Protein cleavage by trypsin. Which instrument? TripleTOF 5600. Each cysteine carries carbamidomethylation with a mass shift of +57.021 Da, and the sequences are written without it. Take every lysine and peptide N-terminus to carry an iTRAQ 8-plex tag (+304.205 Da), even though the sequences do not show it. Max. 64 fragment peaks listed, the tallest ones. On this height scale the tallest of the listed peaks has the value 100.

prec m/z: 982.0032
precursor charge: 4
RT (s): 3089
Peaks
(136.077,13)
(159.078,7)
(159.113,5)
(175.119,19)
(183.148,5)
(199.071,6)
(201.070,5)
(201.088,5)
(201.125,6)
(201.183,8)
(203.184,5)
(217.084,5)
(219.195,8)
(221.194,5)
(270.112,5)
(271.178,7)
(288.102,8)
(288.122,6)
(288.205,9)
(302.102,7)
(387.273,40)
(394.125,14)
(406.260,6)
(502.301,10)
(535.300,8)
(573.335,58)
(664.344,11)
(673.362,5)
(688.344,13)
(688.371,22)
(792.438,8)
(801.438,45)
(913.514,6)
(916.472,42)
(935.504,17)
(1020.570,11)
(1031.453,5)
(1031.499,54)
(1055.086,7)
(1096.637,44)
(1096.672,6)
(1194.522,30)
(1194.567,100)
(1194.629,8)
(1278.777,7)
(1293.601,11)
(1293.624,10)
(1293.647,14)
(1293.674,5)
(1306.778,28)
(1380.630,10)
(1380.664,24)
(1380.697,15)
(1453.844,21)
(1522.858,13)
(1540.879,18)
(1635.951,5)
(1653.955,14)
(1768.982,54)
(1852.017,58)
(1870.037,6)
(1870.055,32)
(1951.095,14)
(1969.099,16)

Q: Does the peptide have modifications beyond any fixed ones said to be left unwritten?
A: No.

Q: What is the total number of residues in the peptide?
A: Peptide length = 30 residues.

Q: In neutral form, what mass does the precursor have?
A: The expression (m/z − 1.00728) × 4 evaluates to 3923.984 Da.

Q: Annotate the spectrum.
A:
immonium Y 136.08
internal AS 159.08
y1 175.12
internal AE 201.09
internal SL 201.13
y2-NH3 271.18
y2 288.21
y3 387.27
internal YDD 394.13
b1 406.26
y4 502.30
b2 535.30
y5 573.34
b3 664.34
y6 688.37
y7 801.44
y8 916.47
b13++ 1020.57
y9 1031.50
b14-H2O++ 1055.09
b4 1096.64
y10 1194.57
a6 1278.78
y11 1293.62
b6 1306.78
y12 1380.66
b7 1453.84
b8-H2O 1522.86
b8 1540.88
b9-H2O 1635.95
b9 1653.96
b10 1768.98
b11-H2O 1852.02
b11 1870.04
b12-H2O 1951.10
b12 1969.10

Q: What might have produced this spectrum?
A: TEEKPIFSLDTVASAESMSVYDDIDADVLR - 0.99

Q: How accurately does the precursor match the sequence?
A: The computed m/z is 982.0026; the error is therefore +0.6 ppm.